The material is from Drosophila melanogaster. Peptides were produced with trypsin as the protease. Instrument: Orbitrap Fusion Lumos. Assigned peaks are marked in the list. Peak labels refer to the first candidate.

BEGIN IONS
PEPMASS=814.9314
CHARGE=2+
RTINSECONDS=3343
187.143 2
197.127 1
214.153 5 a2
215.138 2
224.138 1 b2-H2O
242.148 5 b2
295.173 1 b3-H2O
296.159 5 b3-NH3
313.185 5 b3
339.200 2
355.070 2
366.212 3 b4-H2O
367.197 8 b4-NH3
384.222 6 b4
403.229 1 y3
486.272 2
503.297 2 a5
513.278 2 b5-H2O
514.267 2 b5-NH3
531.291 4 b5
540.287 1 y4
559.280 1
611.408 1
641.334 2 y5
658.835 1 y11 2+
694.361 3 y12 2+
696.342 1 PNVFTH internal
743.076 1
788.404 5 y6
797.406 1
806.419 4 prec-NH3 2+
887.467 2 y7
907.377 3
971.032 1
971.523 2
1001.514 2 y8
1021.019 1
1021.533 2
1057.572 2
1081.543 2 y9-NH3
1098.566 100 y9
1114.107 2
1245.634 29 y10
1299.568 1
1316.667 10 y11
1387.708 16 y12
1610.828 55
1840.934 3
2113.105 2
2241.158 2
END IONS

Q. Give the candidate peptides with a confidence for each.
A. QLAAFPNVFTHVER
Confidence: 99%
Competing matches: none

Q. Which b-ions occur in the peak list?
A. b2, b3, b4 and b5.

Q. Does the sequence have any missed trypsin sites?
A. None present.

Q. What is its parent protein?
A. Protein held out wings (how, O01367), residues 88 to 101.

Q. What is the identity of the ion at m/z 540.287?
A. mz=540.287; ion=y4; description=the last 4 residues (HVER), charge 1+